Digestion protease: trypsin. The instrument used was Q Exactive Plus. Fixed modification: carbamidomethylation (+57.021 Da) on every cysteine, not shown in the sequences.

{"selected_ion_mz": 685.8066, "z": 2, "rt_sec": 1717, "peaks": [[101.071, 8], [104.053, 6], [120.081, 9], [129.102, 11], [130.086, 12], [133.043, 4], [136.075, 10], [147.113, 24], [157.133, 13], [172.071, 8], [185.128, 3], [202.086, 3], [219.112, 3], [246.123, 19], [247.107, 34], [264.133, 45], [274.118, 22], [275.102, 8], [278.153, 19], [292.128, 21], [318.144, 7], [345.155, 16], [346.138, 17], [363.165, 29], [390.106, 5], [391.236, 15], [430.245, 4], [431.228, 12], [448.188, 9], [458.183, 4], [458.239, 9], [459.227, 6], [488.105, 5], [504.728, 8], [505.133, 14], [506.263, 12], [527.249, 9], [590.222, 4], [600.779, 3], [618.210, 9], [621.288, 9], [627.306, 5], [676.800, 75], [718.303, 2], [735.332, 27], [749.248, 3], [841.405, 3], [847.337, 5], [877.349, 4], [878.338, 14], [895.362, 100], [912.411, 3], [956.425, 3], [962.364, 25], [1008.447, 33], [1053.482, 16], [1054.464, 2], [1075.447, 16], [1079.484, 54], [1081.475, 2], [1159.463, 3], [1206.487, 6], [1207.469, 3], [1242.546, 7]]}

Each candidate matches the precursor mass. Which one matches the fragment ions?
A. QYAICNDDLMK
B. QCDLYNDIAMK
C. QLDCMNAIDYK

Option A, QYAICNDDLMK. The matched b and y ions number 14 for A, 3 for B and 2 for C.

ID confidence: 99%
Matched peaks: 147.113 -> y1; 278.153 -> y2; 391.236 -> y3; 506.263 -> y4; 621.288 -> y5; 735.332 -> y6; 895.362 -> y7; 448.188 -> y7++; 1008.447 -> y8; 504.728 -> y8++; 1079.484 -> y9; 1242.546 -> y10; 292.128 -> b2; 363.165 -> b3; 129.102 -> y1-H2O; 130.086 -> y1-NH3; 718.303 -> y6-NH3; 877.349 -> y7-H2O; 878.338 -> y7-NH3; 274.118 -> b2-H2O; 275.102 -> b2-NH3; 345.155 -> b3-H2O; 346.138 -> b3-NH3; 458.239 -> b4-H2O; 459.227 -> b4-NH3; 847.337 -> b7-H2O; 962.364 -> b8-H2O; 1075.447 -> b9-H2O; 1206.487 -> b10-H2O; 1207.469 -> b10-NH3; 101.071 -> a1; 264.133 -> a2; 676.800 -> precursor-H2O++; 157.133 -> int AI-CO; 185.128 -> int AI; 390.106 -> int CND; 505.133 -> int CNDD; 104.053 -> Imm-M; 133.043 -> Imm-C(cam); 136.075 -> Imm-Y
Probably mixed in: GNFPDDVTSTYR/2 at m/z 686.31, with 172.071 -> b2; 627.306 -> y5; 841.405 -> y7; 956.425 -> y8; 1053.482 -> y9